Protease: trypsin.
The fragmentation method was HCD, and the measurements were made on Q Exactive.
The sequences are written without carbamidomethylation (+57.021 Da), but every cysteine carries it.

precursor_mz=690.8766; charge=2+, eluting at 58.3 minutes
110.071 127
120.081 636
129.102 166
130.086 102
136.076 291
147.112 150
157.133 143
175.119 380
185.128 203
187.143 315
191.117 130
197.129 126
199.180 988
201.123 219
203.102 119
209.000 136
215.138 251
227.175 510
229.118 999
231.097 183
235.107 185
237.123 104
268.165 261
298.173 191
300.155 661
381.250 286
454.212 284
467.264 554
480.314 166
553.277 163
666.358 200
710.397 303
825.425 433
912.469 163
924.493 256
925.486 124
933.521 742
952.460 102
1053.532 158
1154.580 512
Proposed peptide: ILTEVDQFFIR
Assignment confidence: 0.90
Alternative assignments: none in contention
Error: -4.5 ppm
Matched intensity: 35%
Bond coverage: 6 of 10
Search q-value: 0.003
Measured neutral mass: 1379.739 Da
Residues whose order the peaks leave open: Q7-I10
Marked peaks: 199.180 a2, 120.081 Imm-F, 1154.580 y9, 227.175 b2, 825.425 y6, 175.119 y1, 710.397 y5, 924.493 y7, 1053.532 y8